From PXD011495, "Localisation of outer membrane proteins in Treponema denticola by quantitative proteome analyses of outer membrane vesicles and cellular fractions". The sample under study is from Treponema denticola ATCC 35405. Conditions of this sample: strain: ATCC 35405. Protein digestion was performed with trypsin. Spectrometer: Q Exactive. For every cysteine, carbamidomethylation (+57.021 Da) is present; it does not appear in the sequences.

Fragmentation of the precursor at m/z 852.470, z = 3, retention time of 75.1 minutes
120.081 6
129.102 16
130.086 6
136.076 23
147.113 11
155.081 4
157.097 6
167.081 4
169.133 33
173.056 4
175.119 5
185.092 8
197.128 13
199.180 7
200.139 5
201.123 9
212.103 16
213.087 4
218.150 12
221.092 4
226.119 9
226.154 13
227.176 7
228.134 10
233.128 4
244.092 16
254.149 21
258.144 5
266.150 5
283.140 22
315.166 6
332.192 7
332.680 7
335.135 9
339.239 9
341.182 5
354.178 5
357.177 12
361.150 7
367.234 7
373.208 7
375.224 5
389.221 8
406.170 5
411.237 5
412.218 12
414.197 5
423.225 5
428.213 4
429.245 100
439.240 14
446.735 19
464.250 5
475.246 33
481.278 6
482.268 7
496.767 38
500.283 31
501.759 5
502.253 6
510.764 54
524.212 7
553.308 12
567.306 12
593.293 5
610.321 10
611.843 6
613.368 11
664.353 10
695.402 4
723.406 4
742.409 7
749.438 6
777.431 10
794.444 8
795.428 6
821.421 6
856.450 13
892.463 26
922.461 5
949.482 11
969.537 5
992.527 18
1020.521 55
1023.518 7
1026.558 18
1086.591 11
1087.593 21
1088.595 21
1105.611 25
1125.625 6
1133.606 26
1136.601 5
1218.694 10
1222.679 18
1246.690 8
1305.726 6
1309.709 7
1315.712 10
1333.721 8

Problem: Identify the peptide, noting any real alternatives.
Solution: PGQRPQIDGAILSPVGLNELAPNAK
Match confidence: 0.99

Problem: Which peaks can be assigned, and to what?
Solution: [(147.113, "y1 +K"), (218.150, "y2 +A"), (332.192, "y3 +N"), (429.245, "y4 +P"), (500.283, "y5 +A"), (613.368, "y6 +L"), (742.409, "y7 +E"), (856.450, "y8 +N"), (969.537, "y9 +L"), (1026.558, "y10 +G"), (1125.625, "y11 +V"), (1222.679, "y12 +P"), (611.843, "y12^2+"), (1309.709, "y13 +S"), (155.081, "b2 +PG"), (283.140, "b3 +Q"), (439.240, "b4 +R"), (664.353, "b6 +PQ"), (332.680, "b6^2+"), (777.431, "b7 +I"), (389.221, "b7^2+"), (892.463, "b8 +D"), (446.735, "b8^2+"), (949.482, "b9 +G"), (475.246, "b9^2+"), (1020.521, "b10 +A"), (510.764, "b10^2+"), (1133.606, "b11 +I"), (567.306, "b11^2+"), (1246.690, "b12 +L"), (1333.721, "b13 +S"), (129.102, "y1-18"), (130.086, "y1-17"), (200.139, "y2-18"), (201.123, "y2-17"), (315.166, "y3-17"), (411.237, "y4-18"), (412.218, "y4-17"), (501.759, "b10-18^2+"), (502.253, "b10-17^2+"), (1315.712, "b13-18"), (749.438, "a7"), (992.527, "a10"), (1105.611, "a11"), (1218.694, "a12"), (1305.726, "a13"), (157.097, "internal VG"), (167.081, "internal SP-18"), (169.133, "internal PV-28"), (173.056, "internal DG"), (185.092, "internal SP"), (197.128, "internal PV"), (199.180, "internal IL-28"), (212.103, "internal PN"), (226.119, "internal PQ"), (227.176, "internal IL"), (228.134, "internal LN"), (244.092, "internal NE"), (254.149, "internal PVG"), (341.182, "internal SPVG"), (354.178, "internal APNA"), (357.177, "internal QID"), (367.234, "internal PVGL"), (414.197, "internal QIDG"), (428.213, "internal NELA"), (481.278, "internal PVGLN"), (610.321, "internal PVGLNE")]

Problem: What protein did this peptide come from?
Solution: Dicarboxylate transporter, periplasmic dicarboxylate-binding protein, putative (TDE_1020, Q73NY1), residues 82 to 106.

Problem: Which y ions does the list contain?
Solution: y1, y2, y3, y4, y5, y6, y7, y8, y9, y10, y11, y12 and y13.